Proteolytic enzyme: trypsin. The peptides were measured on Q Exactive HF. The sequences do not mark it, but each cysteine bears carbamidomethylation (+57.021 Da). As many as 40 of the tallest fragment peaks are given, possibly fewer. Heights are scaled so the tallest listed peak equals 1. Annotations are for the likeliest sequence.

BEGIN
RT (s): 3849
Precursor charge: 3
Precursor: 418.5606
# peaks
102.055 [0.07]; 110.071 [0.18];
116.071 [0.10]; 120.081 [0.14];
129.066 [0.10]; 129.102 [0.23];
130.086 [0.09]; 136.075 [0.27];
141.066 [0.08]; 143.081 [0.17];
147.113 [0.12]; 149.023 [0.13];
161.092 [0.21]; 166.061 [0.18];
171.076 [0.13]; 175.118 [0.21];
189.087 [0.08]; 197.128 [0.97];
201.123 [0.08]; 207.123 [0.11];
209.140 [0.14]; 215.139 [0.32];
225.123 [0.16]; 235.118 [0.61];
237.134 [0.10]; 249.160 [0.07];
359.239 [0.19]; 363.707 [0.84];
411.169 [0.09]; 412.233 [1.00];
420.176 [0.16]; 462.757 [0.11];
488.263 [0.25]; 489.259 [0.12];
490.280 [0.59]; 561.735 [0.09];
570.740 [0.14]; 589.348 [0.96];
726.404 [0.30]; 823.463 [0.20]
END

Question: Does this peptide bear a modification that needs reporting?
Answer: No reportable modification.

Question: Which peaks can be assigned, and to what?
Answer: 412.233 y7++ | 589.348 y5+ | 363.707 y6++ | 235.118 internal PH | 490.280 y4+ | 215.139 a2+ | 726.404 y6+ | 175.118 y1+ | 161.092 internal ST-CO | 823.463 y7+ | 359.239 y3+ | 110.071 H immonium | 225.123 b2-H2O+ | 209.140 internal HV-CO | 171.076 internal ST-H2O | 207.123 internal PH-CO | 462.757 y8++ | 237.134 internal HV | 189.087 internal ST | 201.123 internal LS | 102.055 a1+

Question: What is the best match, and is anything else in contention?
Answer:
* ELSTPHVMALR	confident

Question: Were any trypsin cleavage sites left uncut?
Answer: No missed cleavages.

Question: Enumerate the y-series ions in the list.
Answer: y1, y3, y4, y5, y6, y7 and y8.

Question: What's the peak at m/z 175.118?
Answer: The peak at m/z 175.118 is y1+: the last residue (R), charge 1+.